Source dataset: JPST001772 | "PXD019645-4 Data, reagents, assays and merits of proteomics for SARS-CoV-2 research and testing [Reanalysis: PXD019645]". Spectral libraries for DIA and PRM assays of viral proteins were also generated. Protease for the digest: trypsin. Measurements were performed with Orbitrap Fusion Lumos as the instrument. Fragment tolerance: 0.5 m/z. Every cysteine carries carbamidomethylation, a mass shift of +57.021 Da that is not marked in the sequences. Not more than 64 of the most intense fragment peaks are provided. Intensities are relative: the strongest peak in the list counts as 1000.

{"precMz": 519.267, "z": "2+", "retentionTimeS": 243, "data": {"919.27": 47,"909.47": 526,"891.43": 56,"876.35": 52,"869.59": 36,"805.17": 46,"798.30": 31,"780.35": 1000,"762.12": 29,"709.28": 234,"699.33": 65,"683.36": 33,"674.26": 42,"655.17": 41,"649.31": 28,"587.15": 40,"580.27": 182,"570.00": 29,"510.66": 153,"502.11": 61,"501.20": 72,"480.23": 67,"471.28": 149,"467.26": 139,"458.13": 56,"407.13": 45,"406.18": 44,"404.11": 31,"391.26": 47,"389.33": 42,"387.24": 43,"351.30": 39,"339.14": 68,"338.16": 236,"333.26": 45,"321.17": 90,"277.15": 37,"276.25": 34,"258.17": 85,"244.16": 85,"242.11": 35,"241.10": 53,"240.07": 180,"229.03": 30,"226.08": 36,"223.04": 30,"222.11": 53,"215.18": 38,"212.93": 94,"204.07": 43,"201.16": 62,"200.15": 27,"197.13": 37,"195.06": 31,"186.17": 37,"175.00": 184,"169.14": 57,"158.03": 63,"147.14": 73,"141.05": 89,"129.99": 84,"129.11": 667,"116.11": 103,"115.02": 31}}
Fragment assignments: y1 +R 175.00, y2 +Y 338.16, y3 +E 467.26, y4 +I 580.27, y5 +E 709.28, y6 +A 780.35, y7 +E 909.47, b2 +KE 258.17, b4 +AE 458.13, y1-NH3 158.03, y2-NH3 321.17, y7-H2O 891.43, b2-H2O 240.07, b6-NH3 683.36
Sequence: KEAEIEYR (confidence 0.99)
Mods: none
Chemical formula: C45H72N12O16
Calculated monoisotopic mass: 1036.5189 Da
Bonds covered: 7 of 7
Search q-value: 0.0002
Order taken from the database: none